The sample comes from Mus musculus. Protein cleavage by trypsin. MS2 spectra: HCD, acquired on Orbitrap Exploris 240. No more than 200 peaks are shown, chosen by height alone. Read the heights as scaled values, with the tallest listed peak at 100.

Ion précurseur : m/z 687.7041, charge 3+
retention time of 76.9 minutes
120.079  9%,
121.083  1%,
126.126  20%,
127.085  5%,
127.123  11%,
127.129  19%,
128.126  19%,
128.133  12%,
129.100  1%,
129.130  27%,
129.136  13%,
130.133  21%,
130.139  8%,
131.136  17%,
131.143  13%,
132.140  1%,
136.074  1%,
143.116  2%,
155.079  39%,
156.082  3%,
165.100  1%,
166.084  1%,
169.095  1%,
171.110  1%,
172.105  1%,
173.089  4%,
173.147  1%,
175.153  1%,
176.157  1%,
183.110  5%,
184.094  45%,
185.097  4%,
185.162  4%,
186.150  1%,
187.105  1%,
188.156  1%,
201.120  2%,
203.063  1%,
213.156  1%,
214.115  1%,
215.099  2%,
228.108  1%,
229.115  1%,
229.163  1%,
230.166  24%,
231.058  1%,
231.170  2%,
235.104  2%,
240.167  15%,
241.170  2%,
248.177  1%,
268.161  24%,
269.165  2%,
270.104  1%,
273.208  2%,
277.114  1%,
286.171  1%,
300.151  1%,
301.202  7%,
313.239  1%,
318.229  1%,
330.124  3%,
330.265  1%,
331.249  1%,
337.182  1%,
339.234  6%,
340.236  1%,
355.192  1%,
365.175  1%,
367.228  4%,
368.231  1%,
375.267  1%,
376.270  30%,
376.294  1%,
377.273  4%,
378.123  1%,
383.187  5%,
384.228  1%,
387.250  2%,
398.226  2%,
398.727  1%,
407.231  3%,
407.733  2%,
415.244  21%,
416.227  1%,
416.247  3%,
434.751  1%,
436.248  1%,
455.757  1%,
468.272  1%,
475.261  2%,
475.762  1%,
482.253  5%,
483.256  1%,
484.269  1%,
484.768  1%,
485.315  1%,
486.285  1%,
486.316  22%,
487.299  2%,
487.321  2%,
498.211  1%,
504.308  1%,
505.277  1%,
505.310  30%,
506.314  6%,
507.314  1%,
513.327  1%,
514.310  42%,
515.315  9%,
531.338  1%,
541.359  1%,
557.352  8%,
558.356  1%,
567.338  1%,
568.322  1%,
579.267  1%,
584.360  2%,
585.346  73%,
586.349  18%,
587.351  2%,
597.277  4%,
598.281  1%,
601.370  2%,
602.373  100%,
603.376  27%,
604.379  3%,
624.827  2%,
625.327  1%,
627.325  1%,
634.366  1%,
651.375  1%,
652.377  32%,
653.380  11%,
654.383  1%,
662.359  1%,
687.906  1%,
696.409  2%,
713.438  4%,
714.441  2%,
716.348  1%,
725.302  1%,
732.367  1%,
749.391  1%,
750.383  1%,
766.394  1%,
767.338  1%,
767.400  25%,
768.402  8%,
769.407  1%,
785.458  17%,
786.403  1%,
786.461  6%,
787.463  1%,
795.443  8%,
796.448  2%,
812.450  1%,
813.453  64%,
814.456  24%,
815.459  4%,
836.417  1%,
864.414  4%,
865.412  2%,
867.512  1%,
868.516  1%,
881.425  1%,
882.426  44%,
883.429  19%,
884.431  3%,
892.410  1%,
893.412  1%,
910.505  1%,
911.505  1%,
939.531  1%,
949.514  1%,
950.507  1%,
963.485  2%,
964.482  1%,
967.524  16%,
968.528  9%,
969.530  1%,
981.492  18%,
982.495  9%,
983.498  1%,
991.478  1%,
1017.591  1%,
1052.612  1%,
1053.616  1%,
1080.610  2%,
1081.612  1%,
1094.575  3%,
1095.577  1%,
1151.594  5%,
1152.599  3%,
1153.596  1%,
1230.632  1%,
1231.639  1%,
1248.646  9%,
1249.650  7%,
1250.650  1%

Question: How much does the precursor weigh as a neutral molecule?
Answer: 2060.090 Da, from (m/z − 1.00728) × 3.

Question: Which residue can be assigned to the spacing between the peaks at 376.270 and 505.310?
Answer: The step is 129.040; glutamate (E) has residue mass 129.043 and matches it.

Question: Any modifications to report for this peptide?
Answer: Yes (a TMT 6/10/11-plex tag on the N-terminus, succinylation on K5 and a TMT 6/10/11-plex tag on K14).

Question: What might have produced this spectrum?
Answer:
1) (tmt)-ANVAK(succ)PGLVDDFEK(tmt)	strong, 90%

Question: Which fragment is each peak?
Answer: 585.346 b4; 813.453 b5; 882.426 y5; 514.310 b3; 155.079 internal-PG; 652.377 y3; 376.270 y1; 505.310 y2; 129.130 reporter ion; 767.400 y4; 268.161 internal-PGL; 814.456 b5 isotope; 230.166 intact tag; 486.316 a3; 415.244 b2; 130.133 reporter ion; 126.126 reporter ion; 127.129 reporter ion; 128.126 reporter ion; 883.429 y5 isotope; 586.349 b4 isotope; 981.492 y6; 131.136 reporter ion; 785.458 a5; 967.524 b7; 131.143 reporter ion; 129.136 reporter ion; 128.133 reporter ion; 127.123 reporter ion; 653.380 y3 isotope; 1248.646 y9; 982.495 y6 isotope; 515.315 b3 isotope; 120.079 immonium F; 968.528 b7 isotope; 768.402 y4 isotope; 795.443 b5-H2O; 130.139 reporter ion; 557.352 a4; 1249.650 y9 isotope; 301.202 b1; 506.314 y2 isotope; 786.461 a5 isotope; 127.085 internal-PG-CO; 1151.594 y8; 482.253 internal-PGLVD; 383.187 internal-K(succ)PG; 377.273 y1 isotope; 367.228 internal-PGLV; 185.162 internal-LV-CO; 815.459 b5 2nd isotope; 597.277 internal-PGLVDD; 864.414 y5-H2O; 884.431 y5 2nd isotope; 407.231 b5^2; 1094.575 y7; 416.247 b2 isotope; 330.124 internal-VDD; 156.082 internal-PG isotope; 1152.599 y8 isotope; 487.299 y2-H2O; 269.165 internal-PGL isotope; 273.208 a1; 963.485 y6-H2O; 1080.610 b8; 387.250 a2; 865.412 y5-H2O isotope; 796.448 b5-H2O isotope; 487.321 a3 isotope; 398.226 b5-H2O^2; 143.116 internal-VA-CO; 407.733 b5^2 isotope; 475.261 b7-H2O^2; 587.351 b4 2nd isotope; 231.170 intact tag isotope; 215.099 internal-VD; 624.827 y9^2; 654.383 y3 2nd isotope; 749.391 y4-H2O; 1095.577 y7 isotope; 1052.612 a8; 558.356 a4 isotope; 213.156 internal-LV; 475.762 b7-H2O^2 isotope; 983.498 y6 2nd isotope; 769.407 y4 2nd isotope; 1081.612 b8 isotope; 969.530 b7 2nd isotope; 1231.639 y9-H2O isotope; 634.366 y3-H2O; 910.505 b6; 949.514 b7-H2O; 1230.632 y9-H2O; 598.281 internal-PGLVDD isotope; 483.256 internal-PGLVD isotope; 231.058 internal-DD; 1250.650 y9 2nd isotope; 187.105 internal-VD-CO; 203.063 internal-DD-CO; 398.727 b5-H2O^2 isotope; 939.531 a7; 787.463 a5 2nd isotope; 171.110 internal-VA; 1053.616 a8 isotope; 277.114 internal-FE; 214.115 internal-NV; 625.327 y9^2 isotope; 567.338 b4-H2O; 964.482 y6-H2O isotope; 455.757 b6^2; 507.314 y2 2nd isotope; 368.231 internal-PGLV isotope; 378.123 internal-DDF; 121.083 immonium F isotope; 132.140 reporter ion isotope; 484.269 b7^2; 300.151 internal-AK(succ); 1153.596 y8 2nd isotope; 568.322 b4-NH3; 911.505 b6 isotope

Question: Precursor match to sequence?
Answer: The expected m/z is 687.7138, making the error -14.1 ppm.

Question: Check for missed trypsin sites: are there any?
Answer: There are none.